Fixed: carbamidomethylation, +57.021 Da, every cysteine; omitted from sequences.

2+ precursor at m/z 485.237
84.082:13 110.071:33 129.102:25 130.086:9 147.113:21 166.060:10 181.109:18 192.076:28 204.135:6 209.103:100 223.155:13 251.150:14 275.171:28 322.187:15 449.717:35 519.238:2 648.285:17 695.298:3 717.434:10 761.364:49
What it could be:
  AHLEEDAGK - 99%
Modified residues: none | Matched intensity: 89% | Backbone bonds with an ion: 7 of 8 | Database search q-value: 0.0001 | Protein's organism: Pseudomonas putida | Neutral mass: 968.459 Da | Order taken from the database: E5-D6
Assigned peaks: 84.082: imm(K-NH3), 110.071: imm(H), 129.102: y1-H2O, 130.086: y1-NH3, 147.113: y1, 181.109: a2, 204.135: y2, 209.103: b2, 223.155: int HL-CO, 251.150: int HL, 275.171: y3, 322.187: b3, 449.717: y8²⁺, 519.238: y5, 648.285: y6, 695.298: b6, 761.364: y7

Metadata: Sample: Pseudomonas putida KT2440. Conditions of this sample: strain: PaW85 (KT2440 isogenic); material: whole cells; genotype: truA deletion; medium: M9 glucose + casamino acids; time: mid-log phase. Digest: trypsin. Measured on LTQ Orbitrap XL.